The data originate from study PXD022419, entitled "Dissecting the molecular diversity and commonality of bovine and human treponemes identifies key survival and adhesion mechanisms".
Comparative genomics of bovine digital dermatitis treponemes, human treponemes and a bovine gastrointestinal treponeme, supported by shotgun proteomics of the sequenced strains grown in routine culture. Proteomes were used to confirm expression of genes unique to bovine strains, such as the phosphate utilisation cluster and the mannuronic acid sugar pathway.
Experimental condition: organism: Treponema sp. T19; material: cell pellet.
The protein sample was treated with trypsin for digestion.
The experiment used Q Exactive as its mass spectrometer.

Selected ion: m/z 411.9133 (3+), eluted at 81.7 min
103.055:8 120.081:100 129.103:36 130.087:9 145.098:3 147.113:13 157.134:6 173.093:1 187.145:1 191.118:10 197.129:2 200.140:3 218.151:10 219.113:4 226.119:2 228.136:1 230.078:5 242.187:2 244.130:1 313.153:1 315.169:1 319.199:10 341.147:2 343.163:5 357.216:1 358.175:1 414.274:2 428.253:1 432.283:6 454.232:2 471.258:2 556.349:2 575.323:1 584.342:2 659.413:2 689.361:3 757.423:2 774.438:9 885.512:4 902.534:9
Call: FALKDNILTAK, 0.99
Modifications: none
Molecular formula: C57H96N14O16
Explained intensity: 89%
Backbone bonds with an ion: 9 of 10
Protein: Uncharacterized protein (HMPREF9195_00473, A0AA87TFP1)
Protein positions: 216-226
Observed mass: 1232.718 Da
Stretches of unproven order: F1-A2
Matched peaks:
| m/z | ion |
|---|---|
| 147.11 | y(1) |
| 218.15 | y(2) |
| 319.20 | y(3) |
| 432.28 | y(4) |
| 659.41 | y(6) |
| 774.44 | y(7) |
| 902.53 | y(8) |
| 219.11 | b(2) |
| 575.32 | b(5) |
| 689.36 | b(6) |
| 129.10 | y(1)-H2O |
| 130.09 | y(1)-NH3 |
| 200.14 | y(2)-H2O |
| 414.27 | y(4)-H2O |
| 885.51 | y(8)-NH3 |
| 191.12 | a(2) |
| 145.10 | int(TA-CO) |
| 173.09 | int(TA) |
| 228.14 | int(NI) |
| 230.08 | int(DN) |
| 242.19 | int(LK) |
| 244.13 | int(KD) |
| 343.16 | int(DNI) |
| 357.22 | int(LKD) |
| 358.18 | int(KDN) |
| 428.25 | int(ALKD) |
| 471.26 | int(LKDN) |
| 120.08 | immonium F |